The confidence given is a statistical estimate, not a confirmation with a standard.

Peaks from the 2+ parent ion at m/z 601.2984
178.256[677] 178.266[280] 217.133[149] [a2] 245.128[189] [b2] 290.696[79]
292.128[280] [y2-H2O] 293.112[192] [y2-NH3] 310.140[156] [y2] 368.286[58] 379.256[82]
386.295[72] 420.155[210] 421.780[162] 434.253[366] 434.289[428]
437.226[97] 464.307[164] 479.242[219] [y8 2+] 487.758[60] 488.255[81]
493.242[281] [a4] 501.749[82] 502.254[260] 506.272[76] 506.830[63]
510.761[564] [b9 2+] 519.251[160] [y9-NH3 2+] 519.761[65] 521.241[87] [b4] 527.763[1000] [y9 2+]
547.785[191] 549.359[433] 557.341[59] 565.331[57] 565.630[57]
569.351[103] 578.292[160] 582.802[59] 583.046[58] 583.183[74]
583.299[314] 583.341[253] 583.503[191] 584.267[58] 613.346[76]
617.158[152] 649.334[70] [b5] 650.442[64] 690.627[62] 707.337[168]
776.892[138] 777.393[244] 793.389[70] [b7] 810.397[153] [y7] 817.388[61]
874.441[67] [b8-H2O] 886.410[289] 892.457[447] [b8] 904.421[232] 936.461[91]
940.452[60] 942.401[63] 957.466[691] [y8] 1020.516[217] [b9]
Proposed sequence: FPFEKGSVQY
Match confidence: 99%
Close rivals: none close
Modifications: none; Molecular formula: C58H80N12O16; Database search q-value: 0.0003; Source protein: Protein DEK (DEK, P35659); Organism: Homo sapiens; Precursor neutral mass: 1200.582 Da

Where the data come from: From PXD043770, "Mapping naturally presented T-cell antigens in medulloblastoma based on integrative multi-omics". The analysed material came from Homo sapiens. Recorded for this sample: material: brain tumor tissue; clinical group: medulloblastoma; extract: HLA class I immunoprecipitation (W6/32). These are peptides measured without any protease digest. Acquisition details: instrument Orbitrap Fusion Lumos, fragmentation CID.